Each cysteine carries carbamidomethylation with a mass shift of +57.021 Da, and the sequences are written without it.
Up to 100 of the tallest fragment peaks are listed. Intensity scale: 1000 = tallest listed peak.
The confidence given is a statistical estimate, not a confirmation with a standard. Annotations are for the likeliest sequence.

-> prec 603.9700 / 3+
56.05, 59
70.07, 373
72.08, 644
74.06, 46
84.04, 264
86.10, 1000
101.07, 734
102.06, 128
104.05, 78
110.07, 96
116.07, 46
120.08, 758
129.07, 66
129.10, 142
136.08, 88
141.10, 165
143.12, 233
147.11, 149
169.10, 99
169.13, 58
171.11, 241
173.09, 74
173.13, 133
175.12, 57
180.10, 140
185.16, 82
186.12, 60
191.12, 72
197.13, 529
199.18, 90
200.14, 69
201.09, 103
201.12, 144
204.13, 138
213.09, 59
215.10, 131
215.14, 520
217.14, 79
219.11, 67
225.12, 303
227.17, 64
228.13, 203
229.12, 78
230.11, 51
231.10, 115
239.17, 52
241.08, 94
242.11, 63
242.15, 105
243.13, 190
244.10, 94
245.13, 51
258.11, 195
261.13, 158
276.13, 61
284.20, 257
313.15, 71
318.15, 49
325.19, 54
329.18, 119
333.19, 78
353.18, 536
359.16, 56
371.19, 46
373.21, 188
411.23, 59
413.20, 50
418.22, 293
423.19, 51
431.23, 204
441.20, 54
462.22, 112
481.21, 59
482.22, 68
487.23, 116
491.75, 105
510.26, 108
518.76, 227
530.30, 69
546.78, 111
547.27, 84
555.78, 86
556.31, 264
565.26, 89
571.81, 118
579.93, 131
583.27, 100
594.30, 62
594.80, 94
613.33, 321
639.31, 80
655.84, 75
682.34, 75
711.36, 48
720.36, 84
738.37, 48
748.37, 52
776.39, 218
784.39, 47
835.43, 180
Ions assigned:
mz,ion
70.07,immonium P
72.08,immonium V
74.06,y1²⁺
84.04,immonium E-H2O
86.10,immonium L/I
101.07,immonium Q
102.06,a1
110.07,immonium H
120.08,immonium F
129.10,y1-H2O
147.11,y1
169.13,internal PV-CO
173.13,internal TV-CO
197.13,internal PV
200.14,internal VQ-CO
201.12,internal TV
213.09,internal ET-H2O
215.14,a2
225.12,b2-H2O
228.13,internal VQ
229.12,internal VE
230.11,internal QE-CO
231.10,internal ET
242.15,internal LQ
243.13,b2
258.11,internal QE
276.13,internal QF
329.18,internal TVQ
353.18,b3-H2O
359.16,internal QET
371.19,b3
373.21,y3
418.22,y7²⁺
482.22,b4-H2O
491.75,y8²⁺
510.26,y4
546.78,y9-H2O²⁺
547.27,y9-NH3²⁺
555.78,y9²⁺
583.27,b5-H2O
639.31,y5
655.84,y11²⁺
682.34,b6-H2O
711.36,y12-H2O²⁺
720.36,y12²⁺
738.37,y6
784.39,y13²⁺
835.43,y7
Leading candidate: ELQETVQFPVEHPEK
Confidence: very strong, 99%
Formula: C81H124N20O27; Error: -3.5 ppm; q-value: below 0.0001; Species: Cryptococcus neoformans; Residues whose order the peaks leave open: E1-L2, T5-V6, P13-E14

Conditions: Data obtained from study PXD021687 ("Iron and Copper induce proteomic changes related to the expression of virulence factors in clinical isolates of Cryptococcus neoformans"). Species: Cryptococcus neoformans VNI. Sample details: strain: clinical isolate 2807 (VNI); material: cytoplasmic protein extract of yeast cells; medium: minimal medium. The digesting enzyme was trypsin. For these measurements the instrument was Q Exactive HF.